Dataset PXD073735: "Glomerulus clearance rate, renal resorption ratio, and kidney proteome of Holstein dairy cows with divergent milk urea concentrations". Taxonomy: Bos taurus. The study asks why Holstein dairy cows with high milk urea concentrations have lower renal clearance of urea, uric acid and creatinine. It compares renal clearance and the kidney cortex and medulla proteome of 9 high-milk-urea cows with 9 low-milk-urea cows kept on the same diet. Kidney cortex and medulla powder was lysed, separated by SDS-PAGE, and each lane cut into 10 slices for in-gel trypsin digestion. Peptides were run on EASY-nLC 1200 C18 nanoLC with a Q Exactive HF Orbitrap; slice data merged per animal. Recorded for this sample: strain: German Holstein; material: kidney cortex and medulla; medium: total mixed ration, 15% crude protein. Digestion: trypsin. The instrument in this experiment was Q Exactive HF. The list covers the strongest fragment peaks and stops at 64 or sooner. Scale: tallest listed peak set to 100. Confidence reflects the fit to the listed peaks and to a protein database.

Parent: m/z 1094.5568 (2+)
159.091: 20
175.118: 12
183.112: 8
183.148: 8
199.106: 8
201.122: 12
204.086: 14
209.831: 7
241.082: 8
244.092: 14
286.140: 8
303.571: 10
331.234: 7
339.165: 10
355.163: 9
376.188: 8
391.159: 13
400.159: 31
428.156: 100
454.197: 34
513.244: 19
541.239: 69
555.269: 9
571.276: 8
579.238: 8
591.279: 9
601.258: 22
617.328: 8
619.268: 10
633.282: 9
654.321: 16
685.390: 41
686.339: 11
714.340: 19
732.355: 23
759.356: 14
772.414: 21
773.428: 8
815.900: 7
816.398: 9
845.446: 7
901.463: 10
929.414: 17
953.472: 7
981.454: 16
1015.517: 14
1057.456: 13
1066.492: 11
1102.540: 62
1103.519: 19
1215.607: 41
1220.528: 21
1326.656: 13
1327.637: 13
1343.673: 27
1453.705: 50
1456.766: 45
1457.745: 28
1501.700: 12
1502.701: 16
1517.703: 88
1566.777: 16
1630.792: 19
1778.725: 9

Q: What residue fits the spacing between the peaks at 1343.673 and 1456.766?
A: The residue matching the gap of 113.093 is leucine or isoleucine (L/I), residue mass 113.084.

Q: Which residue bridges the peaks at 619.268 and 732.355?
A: The gap equals 113.087 and corresponds to leucine or isoleucine (L/I), which has a residue mass of 113.084.

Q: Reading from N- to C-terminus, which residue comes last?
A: That is lysine (K).

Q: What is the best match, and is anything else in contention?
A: EVGADFILQISNESPQEIAK (0.99)

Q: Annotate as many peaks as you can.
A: 331.23 = y3+ | 685.39 = y6+ | 772.41 = y7+ | 901.46 = y8+ | 1015.52 = y9+ | 1102.54 = y10+ | 1215.61 = y11+ | 1343.67 = y12+ | 1456.77 = y13+ | 286.14 = b3+ | 619.27 = b6+ | 732.36 = b7+ | 845.45 = b8+ | 1326.66 = y12-NH3+ | 339.17 = b4-H2O+ | 454.20 = b5-H2O+ | 601.26 = b6-H2O+ | 714.34 = b7-H2O+ | 201.12 = a2+ | 591.28 = a6+ | 244.09 = int. GAD | 355.16 = int. PQE | 376.19 = int. DFI | 391.16 = int. GADF

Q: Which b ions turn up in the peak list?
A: b3, b6, b7 and b8.